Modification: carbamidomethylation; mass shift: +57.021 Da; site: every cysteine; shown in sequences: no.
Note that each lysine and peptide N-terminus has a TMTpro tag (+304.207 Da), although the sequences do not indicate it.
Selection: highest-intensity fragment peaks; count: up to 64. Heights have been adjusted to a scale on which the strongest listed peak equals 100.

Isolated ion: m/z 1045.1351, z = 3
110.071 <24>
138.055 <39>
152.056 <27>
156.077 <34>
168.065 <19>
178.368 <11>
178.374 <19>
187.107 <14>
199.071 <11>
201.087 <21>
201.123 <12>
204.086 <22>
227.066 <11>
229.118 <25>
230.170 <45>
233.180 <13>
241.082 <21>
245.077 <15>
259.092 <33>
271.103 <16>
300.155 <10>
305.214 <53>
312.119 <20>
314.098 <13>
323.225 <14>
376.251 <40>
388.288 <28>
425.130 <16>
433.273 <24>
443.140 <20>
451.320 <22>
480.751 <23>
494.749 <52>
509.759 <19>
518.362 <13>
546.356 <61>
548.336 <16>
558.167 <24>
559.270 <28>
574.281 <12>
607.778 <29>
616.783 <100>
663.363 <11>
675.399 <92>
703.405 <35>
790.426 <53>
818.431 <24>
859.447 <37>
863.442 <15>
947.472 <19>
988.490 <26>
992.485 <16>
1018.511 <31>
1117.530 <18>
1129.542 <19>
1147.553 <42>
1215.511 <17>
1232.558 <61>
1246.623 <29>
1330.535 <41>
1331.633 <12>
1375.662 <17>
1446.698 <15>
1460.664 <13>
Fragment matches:
| m/z | ion |
|---|---|
| 156.077 | y1 +H |
| 271.103 | y2 +D |
| 703.405 | y3 +K |
| 818.431 | y4 +D |
| 947.472 | y5 +E |
| 1018.511 | y6 +A |
| 509.759 | y6(2+) |
| 1147.553 | y7 +E |
| 574.281 | y7(2+) |
| 1246.623 | y8 +V |
| 1375.662 | y9 +E |
| 1446.698 | y10 +A |
| 376.251 | b1 +A |
| 433.273 | b2 +G |
| 546.356 | b3 +L |
| 675.399 | b4 +E |
| 790.426 | b5 +D |
| 1215.511 | b8 +S(ph)EE |
| 1330.535 | b9 +D |
| 1129.542 | y7-18 |
| 859.447 | b6-98 |
| 988.490 | b7-98 |
| 1117.530 | b8-98 |
| 1232.558 | b9-98 |
| 1331.633 | b10-98 |
| 1460.664 | b11-98 |
| 518.362 | a3 |
| 201.087 | EA internal |
| 201.123 | VE-28 internal |
| 227.066 | ED-18 internal |
| 229.118 | VE internal |
| 241.082 | EE-18 internal |
| 245.077 | ED internal |
| 259.092 | EE internal |
| 300.155 | GLE internal |
| 548.336 | DK internal |
| 663.363 | DKD internal |
| 110.071 | immonium H |
| 305.214 | cleaved tag |
Peptide matches:
  AGLEDS(ph)EEDVEEAEVEAEDKDH | 0.99
Modified residues: phosphorylation on S6
Elemental formula: C114[13C]14H200N27[15N]4O57P
Precursor mass error: +1.3 ppm
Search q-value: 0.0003
Protein: Tubulin beta-1 chain (Tubb1, A2AQ07)

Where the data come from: The sample under study is from Mus musculus. The sample: material: pancreas tissue; extract: phosphopeptide enrichment (Fe-NTA). Proteolysis: trypsin. Fragmentation by HCD; spectra measured on Orbitrap Fusion Lumos.